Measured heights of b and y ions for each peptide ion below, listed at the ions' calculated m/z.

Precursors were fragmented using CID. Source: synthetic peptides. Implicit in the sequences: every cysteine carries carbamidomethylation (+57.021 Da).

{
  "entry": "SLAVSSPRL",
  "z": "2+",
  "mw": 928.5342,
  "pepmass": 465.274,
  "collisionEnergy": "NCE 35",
  "msms": {"201.123": [0.270, "b2"],"272.160": [0.360, "b3"],"365.216": [0.090, "y7 2+"],"371.229": [0.570, "b4"],"385.256": [0.130, "y3"],"399.727": [0.030, "b8 2+"],"421.758": [0.030, "y8 2+"],"458.261": [0.100, "b5"],"472.288": [0.270, "y4"],"545.293": [0.060, "b6"],"559.320": [1.000, "y5"],"658.388": [0.330, "y6"],"729.425": [0.570, "y7"],"798.447": [0.010, "b8"]}
}

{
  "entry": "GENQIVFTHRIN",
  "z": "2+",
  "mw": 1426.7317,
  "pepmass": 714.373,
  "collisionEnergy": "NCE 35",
  "msms": {"246.145": [0.020, "y2"],"301.114": [0.040, "b3"],"394.214": [0.030, "y6 2+"],"402.246": [0.220, "y3"],"429.173": [0.090, "b4"],"500.290": [0.020, "y8 2+"],"513.754": [0.020, "b9 2+"],"539.305": [0.310, "y4"],"542.257": [0.210, "b5"],"564.320": [0.100, "y9 2+"],"591.804": [0.870, "b10 2+"],"621.341": [0.300, "y10 2+"],"640.353": [0.540, "y5"],"641.325": [0.300, "b6"],"648.346": [0.910, "b11 2+"],"685.862": [0.170, "y11 2+"],"787.421": [0.900, "y6"],"788.394": [0.400, "b7"],"886.489": [1.000, "y7"],"889.441": [0.070, "b8"],"999.573": [0.290, "y8"],"1026.500": [0.140, "b9"],"1127.632": [0.020, "y9"],"1182.601": [0.040, "b10"]}
}

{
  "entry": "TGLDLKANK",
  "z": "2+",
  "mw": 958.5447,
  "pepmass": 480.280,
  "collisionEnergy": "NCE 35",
  "msms": {"147.113": [0.060, "y1"],"159.076": [0.120, "b2"],"261.156": [0.100, "y2"],"272.160": [0.150, "b3"],"287.190": [0.080, "y5 2+"],"314.687": [0.020, "b6 2+"],"332.193": [0.270, "y3"],"344.703": [0.100, "y6 2+"],"387.187": [0.460, "b4"],"401.245": [0.930, "y7 2+"],"407.227": [0.020, "b8 2+"],"429.756": [0.750, "y8 2+"],"460.288": [0.290, "y4"],"500.271": [0.140, "b5"],"573.372": [0.620, "y5"],"628.366": [0.060, "b6"],"688.399": [1.000, "y6"],"699.404": [0.100, "b7"],"801.483": [0.220, "y7"],"813.446": [0.200, "b8"],"858.504": [0.080, "y8"]}
}

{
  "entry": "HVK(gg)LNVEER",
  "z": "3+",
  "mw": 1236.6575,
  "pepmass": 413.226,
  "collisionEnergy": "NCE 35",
  "msms": {"175.119": [0.080, "y1"],"237.135": [0.090, "b2"],"240.140": [0.020, "b3 2+"],"266.640": [0.080, "y4 2+"],"296.682": [0.160, "b4 2+"],"304.162": [0.260, "y2"],"323.661": [0.050, "y5 2+"],"353.703": [0.210, "b5 2+"],"380.203": [0.080, "y6 2+"],"403.238": [0.290, "b6 2+"],"433.204": [1.000, "y3"],"467.759": [0.070, "b7 2+"],"479.272": [0.060, "b3"],"501.272": [0.310, "y7 2+"],"532.273": [0.800, "y4"],"550.807": [0.060, "y8 2+"],"592.357": [0.120, "b4"],"646.315": [0.140, "y5"],"706.399": [0.060, "b5"],"805.468": [0.010, "b6"]}
}

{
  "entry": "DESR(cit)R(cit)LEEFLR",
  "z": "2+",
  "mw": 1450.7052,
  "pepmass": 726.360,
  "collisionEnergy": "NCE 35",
  "msms": {"245.077": [0.120, "b2"],"288.203": [0.270, "y2"],"332.109": [0.100, "b3"],"435.271": [0.640, "y3"],"482.267": [0.010, "y7 2+"],"489.194": [0.200, "b4"],"560.809": [0.110, "y8 2+"],"564.314": [0.830, "y4"],"582.762": [0.090, "b9 2+"],"604.325": [0.720, "y9 2+"],"639.304": [0.020, "b10 2+"],"646.279": [0.120, "b5"],"668.846": [0.050, "y10 2+"],"693.357": [1.000, "y5"],"759.363": [0.130, "b6"],"806.441": [0.800, "y6"],"888.406": [0.240, "b7"],"963.526": [0.620, "y7"],"1017.448": [0.220, "b8"],"1120.611": [0.040, "y8"],"1164.517": [0.150, "b9"],"1207.643": [0.040, "y9"],"1277.601": [0.330, "b10"]}
}

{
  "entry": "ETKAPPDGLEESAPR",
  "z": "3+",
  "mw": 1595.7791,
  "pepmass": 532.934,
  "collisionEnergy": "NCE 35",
  "msms": {"175.119": [0.031, "y1"],"272.172": [0.600, "y2"],"280.145": [0.077, "y5 2+"],"343.209": [0.584, "y3"],"344.667": [0.323, "y6 2+"],"359.193": [0.031, "b3"],"370.185": [0.015, "b7 2+"],"398.695": [0.092, "b8 2+"],"401.209": [0.046, "y7 2+"],"429.719": [0.077, "y8 2+"],"430.230": [0.984, "b4"],"455.237": [0.261, "b9 2+"],"487.233": [0.015, "y9 2+"],"519.759": [0.508, "b10 2+"],"527.282": [0.338, "b5"],"559.283": [1.000, "y5"],"584.280": [0.569, "b11 2+"],"619.804": [0.108, "y12 2+"],"624.335": [0.015, "b6"],"627.796": [0.446, "b12 2+"],"663.315": [0.200, "b13 2+"],"683.852": [0.062, "y13 2+"],"688.326": [0.615, "y6"],"711.841": [0.046, "b14 2+"],"734.376": [0.015, "y14 2+"],"739.362": [0.046, "b7"],"796.384": [0.046, "b8"],"858.432": [0.031, "y8"],"909.468": [0.092, "b9"],"1038.510": [0.015, "b10"]}
}

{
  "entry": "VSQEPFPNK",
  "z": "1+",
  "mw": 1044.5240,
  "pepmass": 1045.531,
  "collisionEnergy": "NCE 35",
  "msms": {"358.208": [0.400, "y3"],"444.209": [0.050, "b4"],"505.277": [0.040, "y4"],"541.262": [0.030, "b5"],"602.330": [1.000, "y5"],"688.330": [0.210, "b6"],"731.372": [0.060, "y6"],"859.431": [0.040, "y7"],"899.426": [0.050, "b8"],"946.463": [0.070, "y8"]}
}